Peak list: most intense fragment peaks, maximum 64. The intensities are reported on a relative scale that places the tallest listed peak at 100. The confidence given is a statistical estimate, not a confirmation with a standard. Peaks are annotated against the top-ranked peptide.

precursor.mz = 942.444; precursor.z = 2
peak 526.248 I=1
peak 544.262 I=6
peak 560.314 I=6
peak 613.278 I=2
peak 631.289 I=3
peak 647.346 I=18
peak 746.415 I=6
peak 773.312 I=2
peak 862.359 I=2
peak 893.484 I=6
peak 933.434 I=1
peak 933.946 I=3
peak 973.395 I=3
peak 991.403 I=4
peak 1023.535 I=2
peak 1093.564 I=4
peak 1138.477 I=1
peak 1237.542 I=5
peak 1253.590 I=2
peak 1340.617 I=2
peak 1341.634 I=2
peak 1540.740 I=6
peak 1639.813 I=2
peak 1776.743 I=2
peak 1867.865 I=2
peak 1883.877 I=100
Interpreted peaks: b4-H2O 526.25, b4 544.26, y5 560.31, b5-H2O 613.28, b5 631.29, y6 647.35, y7 746.42, b6-H2O 773.31, b7 862.36, y8 893.48, p-H2O++ 933.43, b8-H2O 973.40, b8 991.40, y10 1093.56, b9 1138.48, b10 1237.54, y11 1253.59, y12 1340.62, y13 1540.74, y14 1639.81, p 1883.88
Candidate peptides:
1. EDVK[+72.0211]SC[+57.0215]AEFVSGSQLR (0.90)
Elemental formula: C78H126N22O30S
Matched intensity: 94%
Cleavages seen: 10 of 15
Source protein: ATP synthase peripheral stalk subunit d, mitochondrial (Atp5pd, Q9DCX2)
Species: Mus musculus
Measured neutral mass: 1882.873 Da
Order not shown by the fragments: E1-D2, G12-R16

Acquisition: The sample is from Mus musculus. Enzymatic digestion was performed using trypsin. MS used: timsTOF Pro. Processing: isotope clusters collapsed and converted to charge 1; other peaks left as measured.